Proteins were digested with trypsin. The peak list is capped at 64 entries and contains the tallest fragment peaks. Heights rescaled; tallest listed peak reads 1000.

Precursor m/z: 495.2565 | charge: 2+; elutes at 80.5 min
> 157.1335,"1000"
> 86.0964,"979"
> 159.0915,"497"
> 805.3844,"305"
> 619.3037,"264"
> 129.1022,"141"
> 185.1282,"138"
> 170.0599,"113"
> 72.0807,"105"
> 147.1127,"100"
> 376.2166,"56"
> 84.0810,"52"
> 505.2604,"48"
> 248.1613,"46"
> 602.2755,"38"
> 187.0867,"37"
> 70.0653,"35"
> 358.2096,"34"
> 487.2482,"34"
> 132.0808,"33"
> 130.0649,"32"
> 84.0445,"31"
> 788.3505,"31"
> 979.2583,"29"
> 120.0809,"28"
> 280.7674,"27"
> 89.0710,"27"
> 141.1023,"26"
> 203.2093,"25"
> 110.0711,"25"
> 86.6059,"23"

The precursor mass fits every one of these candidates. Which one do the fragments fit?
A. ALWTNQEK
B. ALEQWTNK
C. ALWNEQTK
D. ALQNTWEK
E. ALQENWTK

Option C, ALWNEQTK.

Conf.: high
Ion assignments: 84.04: immonium E-H2O | 84.08: immonium K-NH3 | 86.10: immonium L/I | 129.10: y1-H2O | 147.11: y1 | 157.13: a2 | 159.09: immonium W | 185.13: b2 | 248.16: y2 | 358.21: y3-H2O | 376.22: y3 | 487.25: y4-H2O | 505.26: y4 | 602.28: y5-NH3 | 619.30: y5 | 788.35: y6-NH3 | 805.38: y6